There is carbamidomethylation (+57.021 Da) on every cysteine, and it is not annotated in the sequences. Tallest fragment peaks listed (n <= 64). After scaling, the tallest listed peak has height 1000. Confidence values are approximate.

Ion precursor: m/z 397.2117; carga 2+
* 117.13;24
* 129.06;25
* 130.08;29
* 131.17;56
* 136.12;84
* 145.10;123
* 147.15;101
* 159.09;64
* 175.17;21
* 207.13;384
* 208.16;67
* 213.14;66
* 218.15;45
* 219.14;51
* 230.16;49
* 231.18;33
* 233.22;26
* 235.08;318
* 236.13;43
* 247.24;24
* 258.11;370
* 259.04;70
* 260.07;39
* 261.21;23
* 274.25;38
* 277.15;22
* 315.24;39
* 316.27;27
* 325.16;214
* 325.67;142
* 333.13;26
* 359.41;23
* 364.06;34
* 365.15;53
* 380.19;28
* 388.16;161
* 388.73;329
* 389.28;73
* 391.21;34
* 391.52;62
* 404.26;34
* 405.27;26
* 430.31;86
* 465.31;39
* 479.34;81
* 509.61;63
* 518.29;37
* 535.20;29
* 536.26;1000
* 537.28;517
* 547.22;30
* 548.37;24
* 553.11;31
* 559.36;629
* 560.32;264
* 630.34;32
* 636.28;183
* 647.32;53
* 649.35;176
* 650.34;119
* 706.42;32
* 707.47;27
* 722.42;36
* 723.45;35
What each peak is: 147.15 (y(1)), 218.15 (y(2)), 365.15 (y(3)), 479.34 (y(4)), 536.26 (y(5)), 649.35 (y(6)), 325.16 (y(6)(2+)), 706.42 (y(7)), 145.10 (b(2)), 258.11 (b(3)), 315.24 (b(4)), 647.32 (b(7)), 129.06 (y(1)-18), 130.08 (y(1)-17), 630.34 (b(7)-17), 117.13 (a(2)), 230.16 (a(3)), 388.16 (parent-18(2+))
Top hit: SGIGNFAK, 99%
Elemental formula: C35H56N10O11
Bond coverage: 7 of 7
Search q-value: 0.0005

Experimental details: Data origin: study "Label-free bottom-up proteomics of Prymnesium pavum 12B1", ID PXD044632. Organism of origin: Prymnesium parvum. Sample conditions: strain: 12B1; material: lyophilized cell pellet; extract: tryptic peptides (urea/SDS lysate). enzyme=trypsin. Run on Orbitrap Fusion, fragmented with CID. Low-resolution MS/MS; allow 0.5 m/z on fragment masses.